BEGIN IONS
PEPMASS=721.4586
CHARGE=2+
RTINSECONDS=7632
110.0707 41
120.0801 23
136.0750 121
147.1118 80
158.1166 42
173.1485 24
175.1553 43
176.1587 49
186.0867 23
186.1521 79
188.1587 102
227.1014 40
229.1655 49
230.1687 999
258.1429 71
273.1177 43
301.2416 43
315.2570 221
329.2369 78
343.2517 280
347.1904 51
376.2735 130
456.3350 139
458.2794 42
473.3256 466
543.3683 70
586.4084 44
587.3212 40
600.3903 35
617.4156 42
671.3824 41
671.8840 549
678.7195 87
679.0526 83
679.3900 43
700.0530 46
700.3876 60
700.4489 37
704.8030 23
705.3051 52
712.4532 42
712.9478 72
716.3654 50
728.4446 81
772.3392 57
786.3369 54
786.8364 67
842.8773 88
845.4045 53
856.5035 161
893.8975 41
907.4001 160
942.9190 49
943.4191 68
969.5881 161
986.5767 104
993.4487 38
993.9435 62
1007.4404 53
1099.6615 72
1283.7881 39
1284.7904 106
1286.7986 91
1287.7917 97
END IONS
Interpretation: [+229.1629]-IISGQQLPK[+229.1629] (prob. 99%)
Modified residues: a TMT 6/10/11-plex tag on the N-terminus and a TMT 6/10/11-plex tag on K9; Calculated monoisotopic mass: 1440.9070 Da; Precursor mass error: -3.0 ppm; Share of listed intensity explained: 50%; Bond coverage: 8 of 8; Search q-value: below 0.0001; Precursor neutral mass: 1440.903 Da; Order taken from the database: none
Annotation:
* 230.1687 = intact tag
* 258.1429 = internal-ISG
* 273.1177 = internal-SGQ
* 315.2570 = a1+
* 343.2517 = b1+
* 376.2735 = y1+
* 456.3350 = b2+
* 473.3256 = y2+
* 543.3683 = b3+
* 586.4084 = y3+
* 600.3903 = b4+
* 700.4489 = a5+
* 712.4532 = parent-H2O++
* 712.9478 = parent-NH3++
* 728.4446 = b5+
* 856.5035 = b6+
* 969.5881 = b7+
* 986.5767 = y7+
* 1099.6615 = y8+

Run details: Organisms in this study: Mus musculus and Rattus norvegicus. The digest was prepared with trypsin. The data come from Q Exactive HF.